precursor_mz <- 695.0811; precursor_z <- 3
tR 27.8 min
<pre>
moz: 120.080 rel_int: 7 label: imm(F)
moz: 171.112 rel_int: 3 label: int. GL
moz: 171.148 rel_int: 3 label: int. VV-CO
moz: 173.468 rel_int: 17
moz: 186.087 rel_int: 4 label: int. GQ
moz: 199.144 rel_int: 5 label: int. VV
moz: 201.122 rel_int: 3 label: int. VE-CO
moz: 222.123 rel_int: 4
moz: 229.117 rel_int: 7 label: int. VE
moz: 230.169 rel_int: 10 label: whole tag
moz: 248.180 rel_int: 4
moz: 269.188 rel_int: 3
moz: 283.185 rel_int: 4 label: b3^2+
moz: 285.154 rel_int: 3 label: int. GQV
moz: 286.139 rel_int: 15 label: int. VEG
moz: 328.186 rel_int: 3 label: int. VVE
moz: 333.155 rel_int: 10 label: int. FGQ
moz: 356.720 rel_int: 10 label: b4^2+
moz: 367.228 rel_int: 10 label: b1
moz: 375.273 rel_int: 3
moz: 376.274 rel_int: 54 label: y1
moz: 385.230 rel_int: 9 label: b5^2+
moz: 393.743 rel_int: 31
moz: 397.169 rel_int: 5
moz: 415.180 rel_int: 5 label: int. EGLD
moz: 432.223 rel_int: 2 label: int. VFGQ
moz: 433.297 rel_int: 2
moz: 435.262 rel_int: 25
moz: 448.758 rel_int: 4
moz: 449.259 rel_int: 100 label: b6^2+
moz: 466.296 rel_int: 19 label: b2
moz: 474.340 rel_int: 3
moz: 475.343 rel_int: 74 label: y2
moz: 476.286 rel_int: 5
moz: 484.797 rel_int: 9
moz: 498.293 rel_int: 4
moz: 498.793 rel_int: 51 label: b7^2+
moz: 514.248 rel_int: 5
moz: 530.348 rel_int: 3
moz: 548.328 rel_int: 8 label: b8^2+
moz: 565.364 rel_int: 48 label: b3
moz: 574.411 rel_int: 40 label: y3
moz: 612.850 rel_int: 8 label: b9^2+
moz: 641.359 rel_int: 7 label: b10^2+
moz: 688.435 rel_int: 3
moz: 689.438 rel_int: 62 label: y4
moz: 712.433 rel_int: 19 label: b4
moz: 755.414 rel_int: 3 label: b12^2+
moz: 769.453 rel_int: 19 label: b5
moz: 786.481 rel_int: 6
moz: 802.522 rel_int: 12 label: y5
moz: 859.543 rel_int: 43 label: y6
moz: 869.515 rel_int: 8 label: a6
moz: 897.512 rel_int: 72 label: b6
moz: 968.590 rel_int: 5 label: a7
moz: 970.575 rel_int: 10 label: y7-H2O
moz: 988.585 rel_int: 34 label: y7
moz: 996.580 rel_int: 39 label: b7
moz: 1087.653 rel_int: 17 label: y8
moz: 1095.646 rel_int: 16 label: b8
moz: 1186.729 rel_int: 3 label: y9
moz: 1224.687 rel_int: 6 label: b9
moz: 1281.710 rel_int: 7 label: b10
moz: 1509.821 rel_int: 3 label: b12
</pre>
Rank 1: (+229.16)-HVVFGQVVEGLDVVK(+229.16) (prob. 0.99)
Modified residues: a TMT 6/10/11-plex tag on the N-terminus and a TMT 6/10/11-plex tag on K15 | Calculated monoisotopic mass: 2082.2243 Da | Share of listed intensity explained: 87% | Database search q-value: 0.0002 | Protein match: Peptidyl-prolyl cis-trans isomerase (CTHT_0058210, G0SCS0) | Location: 124-138 | Taxon: Chaetomium thermophilum | Precursor neutral mass: 2082.221 Da | Order taken from the database: none

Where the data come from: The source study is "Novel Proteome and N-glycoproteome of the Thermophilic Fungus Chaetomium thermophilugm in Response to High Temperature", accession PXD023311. The biological source of the sample is Thermochaetoides thermophila. For digestion, trypsin was used. Instrument: Q Exactive Plus; fragmentation: HCD.